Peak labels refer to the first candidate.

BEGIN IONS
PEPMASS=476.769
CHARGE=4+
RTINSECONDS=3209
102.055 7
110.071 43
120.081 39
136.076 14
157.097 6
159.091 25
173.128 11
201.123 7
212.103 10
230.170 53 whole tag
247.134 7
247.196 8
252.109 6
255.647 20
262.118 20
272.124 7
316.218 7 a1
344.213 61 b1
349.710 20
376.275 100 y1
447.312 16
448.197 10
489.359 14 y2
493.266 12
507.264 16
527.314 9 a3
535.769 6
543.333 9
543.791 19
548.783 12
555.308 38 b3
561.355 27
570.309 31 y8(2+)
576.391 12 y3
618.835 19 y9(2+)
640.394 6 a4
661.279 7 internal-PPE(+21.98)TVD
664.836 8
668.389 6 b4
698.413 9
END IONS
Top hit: (+229.16)-NPNLPPETVDSLK(+229.16) + a sodium ion in place of a proton (+21.982 Da) (site open) (90%)
Protein: Apolipoprotein D (APOD, P05090); Protein positions: 152-164; Protein's organism: Homo sapiens

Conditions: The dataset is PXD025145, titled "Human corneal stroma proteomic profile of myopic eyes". The sample is from Homo sapiens. Cross-sectional case-control study comparing the corneal stroma proteome of eyes with low versus high myopia, using lenticules removed during small incision lenticule extraction surgery. Nine eyes per group were pooled into three mixtures per group, labelled with TMT and analysed together in one multiplex split into fractions; key proteins were validated by PRM. Recorded for this sample: run type: fraction series; material: corneal stroma tissue (surgical lenticule); clinical group: myopia; tmt channels: low myopia (3 pools) and high myopia (3 pools); fraction: fraction 5. enzyme=trypsin. Spectra were recorded on Q Exactive using HCD fragmentation.